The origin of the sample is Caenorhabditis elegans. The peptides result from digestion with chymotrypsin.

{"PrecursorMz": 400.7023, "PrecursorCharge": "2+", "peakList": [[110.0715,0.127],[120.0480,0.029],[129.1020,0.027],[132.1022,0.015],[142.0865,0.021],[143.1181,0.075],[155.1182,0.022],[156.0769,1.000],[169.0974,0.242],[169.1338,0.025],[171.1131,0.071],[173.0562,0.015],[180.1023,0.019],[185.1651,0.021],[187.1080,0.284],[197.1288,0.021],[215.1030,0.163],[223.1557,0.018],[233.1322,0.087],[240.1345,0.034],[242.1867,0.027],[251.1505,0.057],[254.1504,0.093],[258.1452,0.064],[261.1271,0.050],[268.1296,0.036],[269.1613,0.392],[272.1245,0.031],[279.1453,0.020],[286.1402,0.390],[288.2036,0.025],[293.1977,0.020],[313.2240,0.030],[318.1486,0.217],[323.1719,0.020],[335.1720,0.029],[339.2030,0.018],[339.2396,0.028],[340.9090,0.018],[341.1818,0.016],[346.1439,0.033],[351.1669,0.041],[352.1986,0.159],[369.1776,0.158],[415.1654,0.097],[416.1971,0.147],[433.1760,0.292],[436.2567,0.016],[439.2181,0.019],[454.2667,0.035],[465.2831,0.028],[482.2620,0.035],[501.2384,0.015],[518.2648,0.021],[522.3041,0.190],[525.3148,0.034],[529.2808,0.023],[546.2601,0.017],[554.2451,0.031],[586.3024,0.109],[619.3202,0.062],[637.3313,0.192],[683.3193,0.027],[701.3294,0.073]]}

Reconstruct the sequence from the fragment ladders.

With m/z 400.7023 and charge 2+, the precursor has a neutral mass of 799.390 Da.

y series, reading in from the C-terminus, initial value water plus a proton (19.018):
y1 156.0769: +137.0591 = H
y2 269.1613: +113.0844 = L/I
y3 416.1971: +147.0358 = M(+15.99)
y4 529.2808: +113.0837 = L/I
y5 586.3024: +57.0216 = G
y6 701.3294: +115.0270 = D
The whole peptide (MH+) lies 99.07 above the last y ion, matching V

With a proton (1.007) as the starting point, the b ladder from the N-terminus reads:
b2 215.1030: +214.0957 = a mass that would fit D + V
b3 272.1245: +57.0215 = G

The sequence assigned to this spectrum is VDGLM(ox)IH, and its computed mass is 799.390 Da. The mass differences alone cannot distinguish L from I.

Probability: 99%
Identified fragments: y1 at 156.0769, y2 at 269.1613, internal DGL at 286.1402, internal DGLM(ox) at 433.1760, a2 at 187.1080, internal GLM(ox) at 318.1486, y6-CH4SO at 637.3313, y5-CH4SO at 522.3041, b2 at 215.1030, y3-CH4SO at 352.1986, y3 at 416.1971, imm H at 110.0715, y5 at 586.3024, internal LM(ox)-CO at 233.1322, internal GL-CO at 143.1181, y6 at 701.3294, internal GL at 171.1131, y2-H2O at 251.1505, internal LM(ox) at 261.1271, y6^2 at 351.1669, b3 at 272.1245, y4-CH4SO at 465.2831, y6-H2O at 683.3193, y4 at 529.2808, internal DG at 173.0562